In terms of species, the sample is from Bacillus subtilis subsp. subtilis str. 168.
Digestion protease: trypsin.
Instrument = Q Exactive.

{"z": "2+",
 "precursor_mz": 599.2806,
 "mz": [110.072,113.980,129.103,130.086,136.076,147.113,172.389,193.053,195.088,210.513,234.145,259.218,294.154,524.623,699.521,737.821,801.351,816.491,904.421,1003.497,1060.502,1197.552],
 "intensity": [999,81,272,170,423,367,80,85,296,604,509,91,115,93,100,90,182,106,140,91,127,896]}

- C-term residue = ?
  It is lysine (K).

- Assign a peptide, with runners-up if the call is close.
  {"HGVEGSYAYSK": "very high"}

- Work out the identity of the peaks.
  immonium H at 110.072 | y1-H2O at 129.103 | y1-NH3 at 130.086 | immonium Y at 136.076 | y1 at 147.113 | b2 at 195.088 | y2 at 234.145 | b3 at 294.154 | b8 at 801.351 | y8 at 904.421 | y10 at 1060.502 | prec at 1197.552

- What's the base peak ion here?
  What appears at m/z 110.072 is immonium H, namely the immonium ion of histidine.